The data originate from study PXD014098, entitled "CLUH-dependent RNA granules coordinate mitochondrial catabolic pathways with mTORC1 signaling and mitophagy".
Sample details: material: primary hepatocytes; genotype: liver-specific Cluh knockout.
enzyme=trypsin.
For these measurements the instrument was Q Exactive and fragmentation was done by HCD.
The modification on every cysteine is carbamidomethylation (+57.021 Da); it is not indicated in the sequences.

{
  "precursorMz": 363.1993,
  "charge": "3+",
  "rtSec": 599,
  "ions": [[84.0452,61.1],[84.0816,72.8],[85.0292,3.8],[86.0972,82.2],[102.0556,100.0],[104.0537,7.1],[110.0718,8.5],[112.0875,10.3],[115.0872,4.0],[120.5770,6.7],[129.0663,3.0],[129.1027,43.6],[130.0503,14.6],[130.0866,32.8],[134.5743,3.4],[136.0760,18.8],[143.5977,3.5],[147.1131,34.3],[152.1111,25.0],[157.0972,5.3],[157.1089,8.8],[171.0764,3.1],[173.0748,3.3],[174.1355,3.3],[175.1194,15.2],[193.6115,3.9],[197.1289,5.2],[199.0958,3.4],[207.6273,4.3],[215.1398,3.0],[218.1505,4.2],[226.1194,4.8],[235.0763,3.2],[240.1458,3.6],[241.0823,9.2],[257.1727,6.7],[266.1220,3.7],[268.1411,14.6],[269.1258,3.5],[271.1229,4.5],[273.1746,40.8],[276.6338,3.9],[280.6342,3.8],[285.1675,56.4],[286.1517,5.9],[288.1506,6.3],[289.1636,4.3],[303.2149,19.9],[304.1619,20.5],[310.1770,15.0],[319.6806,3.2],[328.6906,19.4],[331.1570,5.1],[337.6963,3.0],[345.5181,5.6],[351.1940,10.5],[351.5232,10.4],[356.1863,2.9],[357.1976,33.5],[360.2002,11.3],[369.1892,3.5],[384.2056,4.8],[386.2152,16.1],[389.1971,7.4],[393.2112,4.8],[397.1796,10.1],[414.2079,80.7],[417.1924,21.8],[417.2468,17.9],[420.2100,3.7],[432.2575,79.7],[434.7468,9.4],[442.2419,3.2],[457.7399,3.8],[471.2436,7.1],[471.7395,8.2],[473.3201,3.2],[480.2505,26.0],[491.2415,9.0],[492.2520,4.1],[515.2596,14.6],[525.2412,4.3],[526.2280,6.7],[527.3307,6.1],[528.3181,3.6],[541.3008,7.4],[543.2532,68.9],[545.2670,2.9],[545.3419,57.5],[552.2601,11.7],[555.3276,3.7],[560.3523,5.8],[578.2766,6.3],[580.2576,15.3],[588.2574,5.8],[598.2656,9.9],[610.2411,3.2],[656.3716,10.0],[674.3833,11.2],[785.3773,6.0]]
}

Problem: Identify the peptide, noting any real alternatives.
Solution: RQEELERK [firm, 99%]

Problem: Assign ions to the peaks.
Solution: 147.11 (y1 +K) | 303.21 (y2 +R) | 152.11 (y2(2+)) | 432.26 (y3 +E) | 545.34 (y4 +L) | 273.17 (y4(2+)) | 674.38 (y5 +E) | 337.70 (y5(2+)) | 285.17 (b2 +RQ) | 414.21 (b3 +E) | 543.25 (b4 +E) | 785.38 (b6 +LE) | 471.24 (b7(2+) +R) | 129.10 (y1-18) | 130.09 (y1-17) | 143.60 (y2-17(2+)) | 207.63 (y3-18(2+)) | 527.33 (y4-18) | 528.32 (y4-17) | 656.37 (y5-18) | 328.69 (y5-18(2+)) | 393.21 (y6-18(2+)) | 268.14 (b2-17) | 134.57 (b2-17(2+)) | 397.18 (b3-17) | 199.10 (b3-17(2+)) | 525.24 (b4-18) | 526.23 (b4-17) | 257.17 (a2) | 386.22 (a3) | 515.26 (a4) | 357.20 (p-18(3+)) | 286.15 (internal ER) | 84.05 (immonium E-18) | 84.08 (immonium K-17) | 86.10 (immonium L/I) | 102.06 (immonium E) | 112.09 (immonium R-17)

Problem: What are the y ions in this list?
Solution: y1, y2, y3, y4 and y5.

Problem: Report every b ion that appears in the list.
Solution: b2, b3, b4, b6 and b7.

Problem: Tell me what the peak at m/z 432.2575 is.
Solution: The peak at m/z 432.2575 belongs to y3, i.e. the last 3 residues (ERK), charge 1+.

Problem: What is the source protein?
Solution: Secretory carrier-associated membrane protein 1 (Scamp1, Q8K021), residues 90 to 97.